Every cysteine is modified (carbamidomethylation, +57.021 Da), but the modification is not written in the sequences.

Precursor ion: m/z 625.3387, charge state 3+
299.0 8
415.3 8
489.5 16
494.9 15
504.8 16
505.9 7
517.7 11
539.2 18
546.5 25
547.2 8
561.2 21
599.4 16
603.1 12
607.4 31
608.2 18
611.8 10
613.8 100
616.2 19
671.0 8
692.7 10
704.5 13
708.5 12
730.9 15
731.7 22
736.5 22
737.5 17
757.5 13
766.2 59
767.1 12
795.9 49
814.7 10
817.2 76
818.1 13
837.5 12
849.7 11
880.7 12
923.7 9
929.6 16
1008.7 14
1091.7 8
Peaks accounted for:
489.5 y7^2+
546.5 y8^2+
603.1 y9^2+
607.4 y4
730.9 y11^2+
736.5 y5
757.5 y12-H2O^2+
766.2 y12^2+
817.2 y13^2+
849.7 y6
1091.7 y8
Possible peptides:
- QITAQQINKLEELW(diox)K - fairly confident
Formula: C83H136N22O27 | Bonds covered: 9 of 14 | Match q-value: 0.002 | Source protein: Regulator of nonsense transcripts 1 (UPF1, Q92900) | Precursor neutral mass: 1872.994 Da

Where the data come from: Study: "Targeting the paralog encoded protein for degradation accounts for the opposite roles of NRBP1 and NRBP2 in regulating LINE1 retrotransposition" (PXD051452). Organism: Homo sapiens. Recorded for this sample: strain: MCF-7; material: cells; extract: immunoprecipitate, in-gel trypsin digest. Proteins were subjected to digestion with trypsin. Low-resolution MS/MS; allow 0.5 m/z on fragment masses.